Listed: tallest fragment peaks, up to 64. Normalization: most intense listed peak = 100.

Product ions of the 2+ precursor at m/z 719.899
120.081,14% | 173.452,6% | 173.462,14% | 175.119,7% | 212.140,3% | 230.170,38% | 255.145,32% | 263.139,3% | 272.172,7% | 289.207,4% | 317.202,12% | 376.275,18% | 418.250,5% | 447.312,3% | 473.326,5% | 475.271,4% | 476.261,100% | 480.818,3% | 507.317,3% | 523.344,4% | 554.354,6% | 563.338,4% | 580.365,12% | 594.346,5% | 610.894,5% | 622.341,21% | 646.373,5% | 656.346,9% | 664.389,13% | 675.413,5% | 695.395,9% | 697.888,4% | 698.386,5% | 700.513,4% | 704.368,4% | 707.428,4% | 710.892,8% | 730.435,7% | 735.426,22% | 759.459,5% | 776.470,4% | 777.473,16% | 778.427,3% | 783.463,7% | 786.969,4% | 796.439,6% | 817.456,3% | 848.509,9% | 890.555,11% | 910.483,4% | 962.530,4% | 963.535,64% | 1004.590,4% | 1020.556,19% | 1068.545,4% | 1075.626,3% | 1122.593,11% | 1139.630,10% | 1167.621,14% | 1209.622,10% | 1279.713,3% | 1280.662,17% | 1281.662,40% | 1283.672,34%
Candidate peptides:
  (tmt)-STGFILDGFPR: firm, 99%
Modified residues: a TMT 6/10/11-plex tag on the N-terminus; Molecular formula: C64[13C]4H104N15[15N]O18; Theoretical neutral mass: 1437.7819 Da; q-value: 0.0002; Source protein: Adenylate kinase 9 (AK9, Q5TCS8); Order taken from the database: none
Peak labels: 175.119: y1 | 272.172: y2 | 476.261: y4 | 704.368: y6 | 817.456: y7 | 1122.593: y10 | 317.202: b1 | 418.250: b2 | 475.271: b3 | 622.341: b4 | 735.426: b5 | 848.509: b6 | 963.535: b7 | 1020.556: b8 | 1167.621: b9 | 255.145: y2-NH3 | 289.207: a1 | 594.346: a4 | 707.428: a5 | 1139.630: a9 | 710.892: parent-H2O++ | 120.081: immonium F | 230.170: tag ion

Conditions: Biological source: Homo sapiens. Experimental condition: material: sperm from semen; clinical group: normal. Enzyme used for proteolysis: trypsin. MS/MS on Orbitrap Fusion, fragmentation by HCD.